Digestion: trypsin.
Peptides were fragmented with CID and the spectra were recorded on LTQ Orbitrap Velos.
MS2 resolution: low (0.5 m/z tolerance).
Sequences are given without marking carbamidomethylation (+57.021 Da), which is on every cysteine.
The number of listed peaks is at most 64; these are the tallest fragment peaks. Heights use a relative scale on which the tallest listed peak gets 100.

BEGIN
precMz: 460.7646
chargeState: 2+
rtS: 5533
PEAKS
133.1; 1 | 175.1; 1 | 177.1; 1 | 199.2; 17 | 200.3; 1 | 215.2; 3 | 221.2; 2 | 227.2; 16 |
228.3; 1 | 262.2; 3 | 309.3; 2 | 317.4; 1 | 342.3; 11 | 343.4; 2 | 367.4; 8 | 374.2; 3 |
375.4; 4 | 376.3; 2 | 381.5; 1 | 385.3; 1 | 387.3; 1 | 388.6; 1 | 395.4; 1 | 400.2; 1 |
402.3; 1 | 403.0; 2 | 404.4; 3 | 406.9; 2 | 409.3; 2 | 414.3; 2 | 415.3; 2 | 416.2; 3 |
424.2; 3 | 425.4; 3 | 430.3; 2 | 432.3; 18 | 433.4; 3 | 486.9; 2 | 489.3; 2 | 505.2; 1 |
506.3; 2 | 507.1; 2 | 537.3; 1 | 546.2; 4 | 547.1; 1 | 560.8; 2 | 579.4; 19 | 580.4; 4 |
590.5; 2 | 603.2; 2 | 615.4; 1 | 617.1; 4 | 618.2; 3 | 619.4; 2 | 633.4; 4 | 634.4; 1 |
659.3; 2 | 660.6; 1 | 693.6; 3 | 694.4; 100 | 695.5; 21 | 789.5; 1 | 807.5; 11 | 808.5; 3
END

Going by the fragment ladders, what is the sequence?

The precursor at m/z 460.7646, charge 2+, has a neutral mass of 919.515 Da.

y ladder from the C-terminus, baseline water + proton = 19.018:
y2 262.2: +243.2 = a mass that would fit D + K/Q, or E + N, or G + W, or R + S
y3 375.4: +113.2 = L/I
y4 432.3: +56.9 = G
y5 579.4: +147.1 = F
y6 694.4: +115.0 = D
y7 807.5: +113.1 = L/I
Remaining mass between the last y ion and MH+: 113.0 = L/I

b ladder from the N-terminus, baseline proton = 1.007:
b2 227.2: +226.2 = a mass that would fit E + P, or L/I + L/I
b3 342.3: +115.1 = D
b4 489.3: +147.0 = F
b5 546.2: +56.9 = G
MH+ minus water minus the last b ion: 356.3 = a gap of unknown composition

What the steps support is LLDFGL<243.2>; they leave the rest open. I and L are not distinguished.

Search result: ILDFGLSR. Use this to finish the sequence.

- SR: calculated 243.133, observed 243.2
Calculated mass 919.513 Da; observed 919.515 Da.

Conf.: firm, 99%
Identified fragments:
ion	m/z
y2	262.2
y3	375.4
y4	432.3
y5	579.4
y6	694.4
y7	807.5
y7²⁺	404.4
b2	227.2
b3	342.3
b4	489.3
b5	546.2
y4-H2O	414.3
y4-NH3	415.3
a2	199.2
y4+i	433.4
b5+i	547.1
y5+i	580.4
y6+i	695.5
y7+i	808.5